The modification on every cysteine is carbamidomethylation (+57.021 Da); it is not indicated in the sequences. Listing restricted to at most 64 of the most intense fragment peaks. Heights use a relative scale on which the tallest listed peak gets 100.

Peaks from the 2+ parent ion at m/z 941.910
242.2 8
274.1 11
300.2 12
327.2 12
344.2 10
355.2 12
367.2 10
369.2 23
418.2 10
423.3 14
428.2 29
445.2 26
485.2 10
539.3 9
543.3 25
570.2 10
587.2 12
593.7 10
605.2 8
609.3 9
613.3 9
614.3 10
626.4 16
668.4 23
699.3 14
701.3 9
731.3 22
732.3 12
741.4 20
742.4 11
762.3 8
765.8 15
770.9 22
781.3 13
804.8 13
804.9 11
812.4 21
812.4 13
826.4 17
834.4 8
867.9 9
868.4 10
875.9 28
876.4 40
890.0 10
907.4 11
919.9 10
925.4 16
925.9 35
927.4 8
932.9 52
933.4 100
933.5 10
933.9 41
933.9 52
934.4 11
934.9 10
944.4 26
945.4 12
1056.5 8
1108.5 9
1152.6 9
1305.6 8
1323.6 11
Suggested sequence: QSQTDNGPNEADSAVHVN - confident, 99%
PTMs: none; Formula: C74H115N25O33; Share of listed intensity explained: 31%; Protein: DASH complex subunit ASK1 (ASK1, P35734); Residues: 106-123; Species: Saccharomyces cerevisiae; Precursor neutral mass: 1881.805 Da; Order taken from the database: Q1-S2, N6-G7, P8-E10, A14-V15, H16-N18
Fragment ions:
y3	369.2
y5	539.3
y6	626.4
y7	741.4
y8	812.4
y11	1152.6
y13	1323.6
y16 2+	834.4
b3	344.2
b4	445.2
b7	731.3
y6-NH3	609.3
b3-NH3	327.2
b4-NH3	428.2
b5-NH3	543.3
b9-NH3	925.4
prec-H2O 2+	932.9
b7 isotope	732.3
y7 isotope	742.4

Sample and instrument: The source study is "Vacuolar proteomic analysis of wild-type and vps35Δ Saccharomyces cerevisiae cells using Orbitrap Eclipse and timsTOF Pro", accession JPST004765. organism=Saccharomyces cerevisiae. Experimental condition: strain: BY4741; material: isolated vacuoles; genotype: vps35 deletion; time: stationary phase. Digestion of the proteins employed trypsin. MS2 resolution: low (0.5 m/z tolerance).